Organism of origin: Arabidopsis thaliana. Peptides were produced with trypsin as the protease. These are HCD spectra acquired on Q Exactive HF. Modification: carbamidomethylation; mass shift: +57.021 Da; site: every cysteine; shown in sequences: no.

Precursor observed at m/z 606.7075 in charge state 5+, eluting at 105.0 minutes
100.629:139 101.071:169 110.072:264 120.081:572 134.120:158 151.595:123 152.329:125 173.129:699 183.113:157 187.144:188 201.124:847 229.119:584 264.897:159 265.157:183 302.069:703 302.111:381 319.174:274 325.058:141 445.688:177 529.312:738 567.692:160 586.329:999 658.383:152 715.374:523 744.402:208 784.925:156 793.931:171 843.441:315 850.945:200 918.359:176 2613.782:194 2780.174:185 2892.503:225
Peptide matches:
1. IDMGCHIDGFIALVGHTHVLQEGPLSGR - high
PTMs: only the fixed ones
Molecular formula: C132H209N39O39S2
Precursor error: -0.0 ppm
Explained intensity: 57%
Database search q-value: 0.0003
From protein: ERBB-3 BINDING PROTEIN 1 (EBP1, Q96327)
Residues: 110-137
Protein's organism: Arabidopsis thaliana
Precursor neutral mass: 3028.501 Da
Matched peaks: 101.071 = Q immonium, 110.072 = H immonium, 120.081 = F immonium, 201.124 = a2, 229.119 = b2, 265.157 = y5++, 319.174 = y3, 529.312 = y5, 586.329 = y6, 715.374 = y7, 744.402 = y14++, 784.925 = y15-H2O++, 793.931 = y15++, 843.441 = y8